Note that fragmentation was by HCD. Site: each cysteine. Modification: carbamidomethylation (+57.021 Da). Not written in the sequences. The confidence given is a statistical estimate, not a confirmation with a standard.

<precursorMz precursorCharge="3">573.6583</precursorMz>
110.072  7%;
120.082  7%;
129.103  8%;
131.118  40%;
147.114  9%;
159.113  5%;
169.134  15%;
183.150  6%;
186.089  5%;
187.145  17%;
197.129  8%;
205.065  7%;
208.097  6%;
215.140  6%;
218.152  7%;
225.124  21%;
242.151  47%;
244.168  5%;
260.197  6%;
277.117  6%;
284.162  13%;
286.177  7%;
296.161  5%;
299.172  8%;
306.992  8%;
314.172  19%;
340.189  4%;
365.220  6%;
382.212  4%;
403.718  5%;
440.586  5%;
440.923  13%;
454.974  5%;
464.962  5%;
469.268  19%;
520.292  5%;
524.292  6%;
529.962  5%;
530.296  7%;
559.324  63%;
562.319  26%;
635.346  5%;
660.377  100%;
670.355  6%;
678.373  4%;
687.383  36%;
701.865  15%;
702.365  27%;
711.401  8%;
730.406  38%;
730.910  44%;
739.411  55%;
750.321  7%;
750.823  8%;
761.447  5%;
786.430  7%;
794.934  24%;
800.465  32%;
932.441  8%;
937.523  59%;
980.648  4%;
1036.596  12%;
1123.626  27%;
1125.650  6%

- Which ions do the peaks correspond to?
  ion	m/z
H immonium	110.072
PV-CO internal	169.134
QG internal	186.089
PV internal	197.129
b2-NH3	225.124
b2	242.151
PVS internal	284.162
VSV internal	286.177
b3	299.172
b4-H2O	382.212
y8^2	469.268
PVSVH internal	520.292
y5	559.324
y10^2	562.319
y12^2	660.377
y6-NH3	670.355
y6	687.383
y14-H2O^2	730.406
y14-H2O^2 iso1	730.910
y14^2	739.411
y15-NH3^2	794.934
y7	800.465
y8	937.523
y9	1036.596
y10	1123.626

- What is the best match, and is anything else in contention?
  IQGTPVSVHLQPSLSR
Estimated confidence: very high

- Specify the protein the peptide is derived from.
  Semaphorin-6D (SEMA6D, Q8NFY4), residues 1012 to 1027.

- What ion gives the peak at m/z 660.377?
  The ion y12^2 gives the peak at m/z 660.377; it corresponds to the last 12 residues (PVSVHLQPSLSR), charge 2+.

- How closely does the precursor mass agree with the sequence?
  Referenced to the computed m/z of 573.6564, the error is +3.2 ppm.